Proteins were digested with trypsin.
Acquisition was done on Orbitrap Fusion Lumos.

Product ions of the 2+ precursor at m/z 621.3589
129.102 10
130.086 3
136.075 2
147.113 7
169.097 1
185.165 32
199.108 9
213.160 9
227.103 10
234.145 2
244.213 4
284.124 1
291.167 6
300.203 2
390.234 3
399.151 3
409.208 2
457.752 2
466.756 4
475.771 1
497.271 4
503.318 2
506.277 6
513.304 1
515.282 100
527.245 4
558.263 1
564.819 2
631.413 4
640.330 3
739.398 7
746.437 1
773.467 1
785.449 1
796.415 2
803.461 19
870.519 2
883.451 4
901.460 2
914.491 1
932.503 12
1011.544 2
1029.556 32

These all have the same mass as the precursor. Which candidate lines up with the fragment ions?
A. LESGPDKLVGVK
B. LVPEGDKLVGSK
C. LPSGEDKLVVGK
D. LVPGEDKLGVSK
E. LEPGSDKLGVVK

Which one? B, LVPEGDKLVGSK.

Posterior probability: 99%
Marked peaks: y1-18 at 129.102; y1-17 at 130.086; y1 at 147.113; a2 at 185.165; internal-PE-28 at 199.108; b2 at 213.160; internal-PE at 227.103; y2 at 234.145; internal-PEG at 284.124; y3 at 291.167; y4 at 390.234; internal-PEGD at 399.151; y9-18^2 at 457.752; y9^2 at 466.756; y5 at 503.318; y10-18^2 at 506.277; y10^2 at 515.282; internal-PEGDK at 527.245; y11^2 at 564.819; y6 at 631.413; internal-PEGDKL at 640.330; b7 at 739.398; y7 at 746.437; y8-18 at 785.449; y8 at 803.461; y9-18 at 914.491; y9 at 932.503; y10-18 at 1011.544; y10 at 1029.556